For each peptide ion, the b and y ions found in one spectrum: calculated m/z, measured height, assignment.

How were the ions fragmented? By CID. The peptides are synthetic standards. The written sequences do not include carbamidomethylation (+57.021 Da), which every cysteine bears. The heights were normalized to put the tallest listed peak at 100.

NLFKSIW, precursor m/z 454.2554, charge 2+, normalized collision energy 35
205.097 / 16.0 <y1+>
228.134 / 30.0 <b2+>
375.203 / 6.0 <b3+>
397.234 / 5.0 <y6++>
533.308 / 9.0 <y4+>
680.377 / 100.0 <y5+>
703.414 / 22.0 <b6+>

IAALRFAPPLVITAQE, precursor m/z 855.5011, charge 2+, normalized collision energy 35
276.119 / 3.0 <y2+>
347.156 / 2.0 <y3+>
448.204 / 8.0 <y4+>
525.351 / 3.0 <b5+>
561.288 / 14.0 <y5+>
575.361 / 11.0 <b11++>
631.903 / 7.0 <b12++>
660.356 / 4.0 <y6+>
672.419 / 4.0 <b6+>
682.427 / 11.0 <b13++>
717.945 / 6.0 <b14++>
743.456 / 100.0 <b7+>
773.440 / 2.0 <y7+>
781.974 / 17.0 <b15++>
840.509 / 2.0 <b8+>
870.493 / 2.0 <y8+>
967.546 / 80.0 <y9+>
1038.583 / 3.0 <y10+>
1050.646 / 10.0 <b10+>
1149.714 / 34.0 <b11+>
1185.651 / 2.0 <y11+>
1262.798 / 30.0 <b12+>
1363.846 / 7.0 <b13+>
1434.883 / 15.0 <b14+>

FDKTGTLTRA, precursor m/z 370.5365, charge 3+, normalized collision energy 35
230.648 / 11.7 <y4++>
246.156 / 3.9 <y2+>
263.103 / 14.3 <b2+>
281.171 / 2.6 <y5++>
325.661 / 13.0 <b6++>
347.204 / 58.4 <y3+>
360.206 / 2.6 <y7++>
382.203 / 6.5 <b7++>
424.253 / 32.5 <y8++>
460.288 / 29.9 <y4+>
481.767 / 100.0 <y9++>
510.777 / 2.6 <b9++>
549.267 / 3.9 <b5+>
561.336 / 1.3 <y5+>
618.357 / 1.3 <y6+>
650.314 / 9.1 <b6+>
719.405 / 3.9 <y7+>

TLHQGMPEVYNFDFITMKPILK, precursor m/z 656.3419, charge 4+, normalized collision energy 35
334.663 / 2.0 <b6++>
383.189 / 2.0 <b7++>
415.762 / 2.0 <y7++>
447.711 / 11.0 <b8++>
470.334 / 2.0 <y4+>
472.304 / 1.0 <y8++>
489.607 / 3.0 <y12+++>
497.245 / 20.0 <b9++>
537.278 / 2.0 <b5+>
543.962 / 13.0 <y13+++>
545.838 / 9.0 <y9++>
576.985 / 13.0 <y14+++>
578.776 / 5.0 <b10++>
598.429 / 2.0 <y5+>
603.352 / 9.0 <y10++>
635.798 / 2.0 <b11++>
668.318 / 39.0 <b6+>
676.886 / 17.0 <y11++>
709.332 / 2.0 <b12++>
729.469 / 2.0 <y6+>
733.907 / 48.0 <y12++>
803.410 / 5.0 <y20+++>
815.439 / 100.0 <y13++>
830.517 / 4.0 <y7+>
864.973 / 62.0 <y14++>
894.414 / 11.0 <b8+>
896.922 / 2.0 <b15++>
929.495 / 15.0 <y15++>
943.601 / 1.0 <y8+>
978.021 / 24.0 <y16++>
993.482 / 8.0 <b9+>
1012.966 / 2.0 <b17++>
1125.540 / 1.0 <b19++>

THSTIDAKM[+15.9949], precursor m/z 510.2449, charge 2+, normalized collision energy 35
166.053 / 28.0 <y1+>
239.114 / 68.0 <b2+>
294.148 / 4.0 <y2+>
326.146 / 8.0 <b3+>
363.674 / 4.0 <b7++>
365.185 / 64.0 <y3+>
427.194 / 28.0 <b4+>
459.721 / 44.0 <y8++>
480.212 / 28.0 <y4+>
540.278 / 12.0 <b5+>
593.296 / 8.0 <y5+>
655.305 / 32.0 <b6+>
694.344 / 28.0 <y6+>
726.342 / 24.0 <b7+>
781.376 / 100.0 <y7+>
854.437 / 36.0 <b8+>